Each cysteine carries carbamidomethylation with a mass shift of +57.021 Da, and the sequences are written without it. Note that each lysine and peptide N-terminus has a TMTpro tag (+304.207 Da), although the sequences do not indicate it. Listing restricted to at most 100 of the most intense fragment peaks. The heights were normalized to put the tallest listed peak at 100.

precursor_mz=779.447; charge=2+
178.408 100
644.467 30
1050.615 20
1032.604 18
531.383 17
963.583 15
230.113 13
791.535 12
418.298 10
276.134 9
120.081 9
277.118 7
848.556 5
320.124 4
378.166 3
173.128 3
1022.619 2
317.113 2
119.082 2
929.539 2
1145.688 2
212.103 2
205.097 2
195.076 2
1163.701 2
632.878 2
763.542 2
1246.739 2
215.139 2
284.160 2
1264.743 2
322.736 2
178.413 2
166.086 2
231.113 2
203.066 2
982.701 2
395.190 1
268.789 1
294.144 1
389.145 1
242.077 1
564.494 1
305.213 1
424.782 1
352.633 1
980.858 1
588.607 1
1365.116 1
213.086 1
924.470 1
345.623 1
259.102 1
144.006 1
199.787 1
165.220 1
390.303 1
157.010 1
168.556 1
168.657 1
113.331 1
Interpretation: LLLFGDSITQF
Match confidence: very high, 99%
Alternatives: none in contention
Matched intensity: 58% | Bond coverage: 10 of 10 | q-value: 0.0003 | Precursor neutral mass: 1556.879 Da | Peptide ends: one end was not made by the enzyme | Order not shown by the fragments: none
Peak labels: 644.467 b(3), 1050.615 b(7), 1032.604 b(7)-H2O, 531.383 b(2), 963.583 b(6), 230.113 int. TQ, 791.535 b(4), 418.298 b(1), 276.134 y(2)-H2O, 120.081 imm F, 277.118 y(2)-NH3, 848.556 b(5), 320.124 int. FGD, 378.166 y(3)-NH3, 1022.619 a(7), 1145.688 b(8)-H2O, 212.103 int. TQ-H2O, 205.097 int. FG, 1163.701 b(8), 763.542 a(4), 1246.739 b(9)-H2O, 215.139 int. IT, 1264.743 b(9), 166.086 y(1), 203.066 int. DS, 395.190 y(3), 294.144 y(2), 305.213 tag ion, 390.303 a(1)

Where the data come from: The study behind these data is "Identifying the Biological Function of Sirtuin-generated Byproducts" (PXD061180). Source species: Homo sapiens. Proteolysis: trypsin. Mass spectrometer: Orbitrap Fusion Lumos. Fragmentation method: HCD.